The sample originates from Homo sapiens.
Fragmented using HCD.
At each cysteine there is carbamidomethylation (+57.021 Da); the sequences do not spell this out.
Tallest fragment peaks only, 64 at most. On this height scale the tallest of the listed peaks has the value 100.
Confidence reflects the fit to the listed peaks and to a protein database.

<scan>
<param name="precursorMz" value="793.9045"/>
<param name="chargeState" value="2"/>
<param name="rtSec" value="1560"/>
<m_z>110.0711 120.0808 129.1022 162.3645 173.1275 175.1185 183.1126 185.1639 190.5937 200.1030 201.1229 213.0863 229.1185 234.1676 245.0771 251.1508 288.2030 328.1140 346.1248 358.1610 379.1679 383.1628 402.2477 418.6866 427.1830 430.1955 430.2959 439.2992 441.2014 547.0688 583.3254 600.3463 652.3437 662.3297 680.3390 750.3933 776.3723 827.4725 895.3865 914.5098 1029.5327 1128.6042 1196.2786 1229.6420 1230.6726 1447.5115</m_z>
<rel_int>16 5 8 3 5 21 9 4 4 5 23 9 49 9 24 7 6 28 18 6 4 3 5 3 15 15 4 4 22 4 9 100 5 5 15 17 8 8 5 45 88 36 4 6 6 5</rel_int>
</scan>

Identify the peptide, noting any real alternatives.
{"IDETVN[Deamidated]SNIPTNLR": 0.99}

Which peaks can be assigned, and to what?
175.12 y(1), 288.20 y(2), 402.25 y(3), 600.35 y(5), 827.47 y(7), 914.51 y(8), 1029.53 y(9), 1128.60 y(10), 1229.64 y(11), 229.12 b(2), 358.16 b(3), 583.33 y(5)-NH3, 441.20 b(4)-H2O, 201.12 a(2), 245.08 int DE, 328.11 int DET-H2O, 346.12 int DET, 430.20 int N[Deamidated]SNI

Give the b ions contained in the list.
b2 and b3.

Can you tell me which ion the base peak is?
The peak at m/z 600.3463 is y(5): the last 5 residues (PTNLR), charge 1+.